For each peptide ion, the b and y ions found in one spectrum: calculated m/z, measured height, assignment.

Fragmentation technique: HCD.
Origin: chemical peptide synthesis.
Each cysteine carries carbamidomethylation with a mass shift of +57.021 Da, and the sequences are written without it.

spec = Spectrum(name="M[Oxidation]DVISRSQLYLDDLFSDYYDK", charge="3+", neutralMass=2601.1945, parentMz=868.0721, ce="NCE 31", masses=[1556.679, 1393.616, 1322.677, 1280.532, 1209.593, 1165.505, 1121.039, 1064.497, 1050.478, 1046.530, 937.394, 933.446, 906.945, 835.385, 833.411, 805.387, 790.325, 776.869, 719.356, 718.355, 703.293, 605.300, 588.266, 523.769, 467.227, 425.203, 362.138, 263.070, 262.140, 147.113], heights=[17, 46, 13, 76, 44, 28, 10, 25, 36, 91, 100, 53, 17, 18, 12, 10, 78, 18, 20, 12, 24, 24, 64, 79, 80, 42, 34, 12, 33, 43], ion=["y12", "y11", "b11", "y10", "b10", "y9", "y18(2+)", "y17(2+)", "y8", "b9", "y7", "b8", "b15(2+)", "y13(2+)", "b14(2+)", "b7", "y6", "b13(2+)", "b12(2+)", "b6", "y5", "b10(2+)", "y4", "b9(2+)", "b8(2+)", "y3", "b3", "b2", "y2", "y1"])

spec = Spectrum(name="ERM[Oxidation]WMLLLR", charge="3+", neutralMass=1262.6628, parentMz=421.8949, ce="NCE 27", masses=[863.390, 750.306, 645.412, 619.266, 514.371, 433.186, 401.287, 288.203, 175.119], heights=[8, 15, 11, 32, 100, 9, 62, 30, 37], ion=["b6", "b5", "y5", "b4", "y4", "b3", "y3", "y2", "y1"])

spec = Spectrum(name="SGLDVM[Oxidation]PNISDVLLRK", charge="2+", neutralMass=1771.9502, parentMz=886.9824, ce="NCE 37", masses=[1154.689, 1057.636, 943.594, 830.509, 628.450, 529.382, 472.240, 373.172, 258.145, 147.113, 145.061], heights=[100, 7, 9, 15, 27, 7, 9, 30, 17, 12, 3], ion=["y10", "y9", "y8", "y7", "y5", "y4", "b5", "b4", "b3", "y1", "b2"])

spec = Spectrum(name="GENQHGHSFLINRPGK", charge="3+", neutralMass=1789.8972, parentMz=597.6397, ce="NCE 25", masses=[944.568, 802.924, 797.499, 760.312, 745.866, 684.415, 681.873, 613.344, 610.794, 571.331, 566.232, 554.252, 516.303, 497.710, 424.176, 380.660, 342.711, 187.071, 147.113], heights=[10, 42, 54, 8, 27, 77, 44, 25, 30, 47, 9, 100, 20, 56, 42, 10, 6, 12, 6], ion=["y8", "y14(2+)", "y7", "b7", "b13(2+)", "y6", "y12(2+)", "y11(2+)", "b11(2+)", "y5", "b5", "b10(2+)", "y9(2+)", "b9(2+)", "b8(2+)", "b7(2+)", "y6(2+)", "b2", "y1"])

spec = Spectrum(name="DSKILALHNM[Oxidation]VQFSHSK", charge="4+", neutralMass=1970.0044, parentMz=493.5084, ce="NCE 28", masses=[764.390, 757.395, 741.451, 733.363, 707.848, 683.861, 672.330, 619.832, 619.333, 615.788, 605.304, 590.322, 570.298, 557.329, 547.624, 547.258, 509.929, 496.780, 458.236, 456.243, 444.245, 439.758, 413.557, 410.861, 380.534, 371.204, 367.185, 331.161, 303.156, 234.145, 229.622, 203.066, 186.106, 147.113], heights=[12, 6, 6, 21, 11, 18, 7, 53, 8, 12, 100, 17, 79, 10, 10, 10, 10, 45, 43, 12, 14, 6, 4, 6, 14, 17, 5, 6, 14, 13, 5, 5, 3, 24], ion=["y13(2+)", "b13(2+)", "b7", "y6", "y12(2+)", "b12(2+)", "y11(2+)", "b11(2+)", "y16(3+)", "y10(2+)", "y5", "y15(3+)", "b10(2+)", "b5", "y14(3+)", "y9(2+)", "y13(3+)", "b9(2+)", "y4", "b12(3+)", "b4", "b8(2+)", "b11(3+)", "y10(3+)", "b10(3+)", "y3", "y6(2+)", "b3", "y5(2+)", "y2", "y4(2+)", "b2", "y3(2+)", "y1"])

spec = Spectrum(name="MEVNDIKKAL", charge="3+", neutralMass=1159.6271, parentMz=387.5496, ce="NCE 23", masses=[801.483, 687.440, 589.229, 572.413, 515.301, 459.329, 450.779, 401.245, 360.159, 331.234, 286.710, 261.090, 203.139, 132.102], heights=[10, 6, 6, 5, 100, 14, 61, 16, 2, 5, 37, 15, 3, 14], ion=["y7", "y6", "b5", "y5", "y9(2+)", "y4", "y8(2+)", "y7(2+)", "b3", "y3", "y5(2+)", "b2", "y2", "y1"])

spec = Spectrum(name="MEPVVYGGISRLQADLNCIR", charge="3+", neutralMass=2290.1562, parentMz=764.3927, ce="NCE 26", masses=[1016.044, 967.517, 917.983, 868.449, 790.388, 786.917, 758.407, 729.896, 719.343, 675.361, 673.354, 629.838, 556.280, 457.212, 358.143, 261.090, 175.119], heights=[85, 13, 82, 100, 2, 66, 18, 3, 6, 6, 7, 2, 10, 9, 2, 26, 3], ion=["y18(2+)", "y17(2+)", "y16(2+)", "y15(2+)", "y6", "y14(2+)", "y13(2+)", "y12(2+)", "b6", "y5", "y11(2+)", "y10(2+)", "b5", "b4", "b3", "b2", "y1"])

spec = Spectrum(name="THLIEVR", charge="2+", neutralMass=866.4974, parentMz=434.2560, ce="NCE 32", masses=[629.398, 594.325, 516.314, 403.230, 383.732, 352.198, 274.187, 239.114, 175.119], heights=[100, 5, 44, 12, 31, 17, 34, 62, 30], ion=["y5", "b5", "y4", "y3", "y6(2+)", "b3", "y2", "b2", "y1"])

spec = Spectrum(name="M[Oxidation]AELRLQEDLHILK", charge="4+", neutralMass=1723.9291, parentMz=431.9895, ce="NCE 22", masses=[689.414, 632.872, 551.763, 526.638, 510.340, 502.959, 459.945, 434.250, 422.251, 373.281, 348.122, 312.216, 255.674, 219.080, 147.113], heights=[13, 3, 21, 50, 11, 55, 54, 10, 11, 14, 4, 100, 14, 14, 13], ion=["y11(2+)", "y10(2+)", "b9(2+)", "y13(3+)", "y4", "y12(3+)", "y11(3+)", "y7(2+)", "y10(3+)", "y3", "b3", "y5(2+)", "y4(2+)", "b2", "y1"])

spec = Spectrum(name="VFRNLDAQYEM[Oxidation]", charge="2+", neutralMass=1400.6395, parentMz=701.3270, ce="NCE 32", masses=[1236.601, 1155.510, 1107.558, 944.495, 816.436, 745.399, 630.372, 586.218, 554.283, 517.288, 472.751, 458.159, 408.722, 403.245, 373.203, 295.096, 247.144, 166.053], heights=[21, 1, 25, 98, 31, 76, 11, 2, 4, 7, 6, 20, 5, 9, 3, 24, 2, 100], ion=["b10", "y9", "b9", "b8", "b7", "b6", "b5", "y4", "b9(2+)", "b4", "b8(2+)", "y3", "b7(2+)", "b3", "b6(2+)", "y2", "b2", "y1"])